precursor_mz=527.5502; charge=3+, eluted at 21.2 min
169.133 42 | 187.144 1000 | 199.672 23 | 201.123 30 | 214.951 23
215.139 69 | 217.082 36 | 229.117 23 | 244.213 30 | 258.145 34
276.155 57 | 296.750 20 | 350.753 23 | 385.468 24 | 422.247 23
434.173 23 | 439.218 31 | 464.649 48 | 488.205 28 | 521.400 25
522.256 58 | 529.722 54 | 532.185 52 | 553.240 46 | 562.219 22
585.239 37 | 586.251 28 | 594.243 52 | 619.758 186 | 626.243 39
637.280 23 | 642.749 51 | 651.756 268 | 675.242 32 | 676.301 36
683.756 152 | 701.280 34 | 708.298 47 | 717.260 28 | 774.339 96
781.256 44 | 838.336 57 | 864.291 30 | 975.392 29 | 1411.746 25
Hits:
* TIDEM[+15.9949]HHDM[+15.9949]YEK, 0.99
Mods: oxidation on M5 and oxidation on M9
Elemental formula: C65H97N17O25S2
Theoretical neutral mass: 1579.6283 Da
Matched intensity: 68%
From protein: Proline--tRNA ligase (EHI_040400, C4M2G9)
Residues: 421-432
Protein's organism: Entamoeba histolytica
Observed mass: 1579.629 Da
Fragment assignments: 187.144 (a2); 201.123 (internal ID-CO); 215.139 (b2); 229.117 (internal ID); 258.145 (y2-H2O); 276.155 (y2); 439.218 (y3); 488.205 (y7++); 522.256 (y4-CH4SO); 586.251 (y4); 594.243 (y9-CH4SO++); 626.243 (y9++); 637.280 (y5-CH4SO); 651.756 (y10-CH4SO++); 675.242 (y10-NH3++); 683.756 (y10++); 701.280 (y5); 774.339 (y6-CH4SO); 838.336 (y6); 975.392 (y7)

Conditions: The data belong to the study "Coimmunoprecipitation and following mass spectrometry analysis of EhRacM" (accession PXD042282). Sample source (organism): Entamoeba histolytica HM-1:IMSS. The protease here was trypsin. The instrument was Orbitrap Fusion Lumos.